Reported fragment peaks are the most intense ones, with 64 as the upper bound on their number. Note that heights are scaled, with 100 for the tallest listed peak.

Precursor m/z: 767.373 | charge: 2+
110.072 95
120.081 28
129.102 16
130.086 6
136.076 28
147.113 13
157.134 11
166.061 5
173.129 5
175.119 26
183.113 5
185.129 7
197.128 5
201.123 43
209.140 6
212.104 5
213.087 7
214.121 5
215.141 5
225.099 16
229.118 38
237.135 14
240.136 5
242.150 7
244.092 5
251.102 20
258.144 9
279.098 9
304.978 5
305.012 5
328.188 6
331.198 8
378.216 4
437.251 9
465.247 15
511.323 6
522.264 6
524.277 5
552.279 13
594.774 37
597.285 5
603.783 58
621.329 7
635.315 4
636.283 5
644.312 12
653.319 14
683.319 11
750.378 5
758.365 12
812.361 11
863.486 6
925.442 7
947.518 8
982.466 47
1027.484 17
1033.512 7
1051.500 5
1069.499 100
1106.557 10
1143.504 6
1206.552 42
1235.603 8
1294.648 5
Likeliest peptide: DIVHSGLEFTMER, almost certain, 99%
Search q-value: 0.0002
What each peak is: y1 (175.119); y5 (683.319); y6 (812.361); y7 (925.442); y8 (982.466); y9 (1069.499); y10 (1206.552); y10²⁺ (603.783); y11²⁺ (653.319); b2 (229.118); b3 (328.188); b4 (465.247); b5 (552.279); y10-H2O²⁺ (594.774); y11-H2O²⁺ (644.312); a2 (201.123); a4 (437.251); p-H2O²⁺ (758.365); VH-CO internal (209.140); HS internal (225.099); VH internal (237.135); SGL-H2O internal (240.136); SGL internal (258.144); H immonium (110.072); F immonium (120.081)

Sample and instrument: The protein sample was treated with trypsin for digestion. Data were collected with HCD fragmentation on Q Exactive HF-X.